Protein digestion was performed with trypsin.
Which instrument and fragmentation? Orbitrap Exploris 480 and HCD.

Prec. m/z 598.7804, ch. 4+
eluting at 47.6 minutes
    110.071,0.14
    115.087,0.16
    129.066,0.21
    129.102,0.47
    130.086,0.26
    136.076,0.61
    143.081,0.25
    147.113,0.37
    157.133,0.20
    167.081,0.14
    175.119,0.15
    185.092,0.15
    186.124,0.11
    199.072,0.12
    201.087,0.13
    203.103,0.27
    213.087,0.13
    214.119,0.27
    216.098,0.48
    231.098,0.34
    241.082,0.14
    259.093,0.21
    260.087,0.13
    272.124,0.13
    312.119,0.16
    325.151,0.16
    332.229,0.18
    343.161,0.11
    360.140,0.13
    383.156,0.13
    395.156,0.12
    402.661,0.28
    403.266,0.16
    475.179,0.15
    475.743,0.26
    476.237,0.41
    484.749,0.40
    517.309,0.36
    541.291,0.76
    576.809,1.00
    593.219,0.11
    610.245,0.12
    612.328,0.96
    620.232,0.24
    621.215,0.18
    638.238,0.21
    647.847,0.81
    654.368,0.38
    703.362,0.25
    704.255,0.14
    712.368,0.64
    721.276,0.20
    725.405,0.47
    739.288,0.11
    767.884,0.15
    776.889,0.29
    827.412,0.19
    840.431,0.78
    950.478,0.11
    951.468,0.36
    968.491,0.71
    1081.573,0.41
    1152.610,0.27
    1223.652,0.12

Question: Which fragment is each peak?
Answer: 147.113 y1, 332.229 y3, 403.266 y4, 517.309 y5, 654.368 y6, 725.405 y7, 840.431 y8, 968.491 y9, 484.749 y9^2+, 1081.573 y10, 541.291 y10^2+, 1152.610 y11, 576.809 y11^2+, 1223.652 y12, 612.328 y12^2+, 647.847 y13^2+, 712.368 y14^2+, 776.889 y15^2+, 827.412 y16^2+, 216.098 b2, 475.179 b5, 638.238 b6, 739.288 b7, 129.102 y1-H2O, 130.086 y1-NH3, 950.478 y9-H2O, 951.468 y9-NH3, 475.743 y9-H2O^2+, 476.237 y9-NH3^2+, 703.362 y14-H2O^2+, 767.884 y15-H2O^2+, 199.072 b2-NH3, 620.232 b6-H2O, 621.215 b6-NH3, 721.276 b7-H2O, 610.245 a6, 115.087 int. AA-CO, 129.066 int. AG, 143.081 int. AA, 185.092 int. TT-H2O, 186.124 int. GK, 201.087 int. EA, 203.103 int. TT, 213.087 int. TE-H2O, 214.119 int. AAA, 231.098 int. TE, 241.082 int. EE-H2O, 259.093 int. EE, 260.087 int. SDG, 272.124 int. EAA, 343.161 int. EAAA, 360.140 int. TEE, 110.071 H immonium, 136.076 Y immonium

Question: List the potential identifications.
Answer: TNSDGYTTEEAAALQDAHNAGKK - 99%

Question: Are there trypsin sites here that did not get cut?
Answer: The chain stayed uncut after K22, which makes 1.

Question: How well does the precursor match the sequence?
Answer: We calculate m/z 598.7807, so the error is -0.6 ppm.

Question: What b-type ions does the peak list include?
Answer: b2, b5, b6 and b7.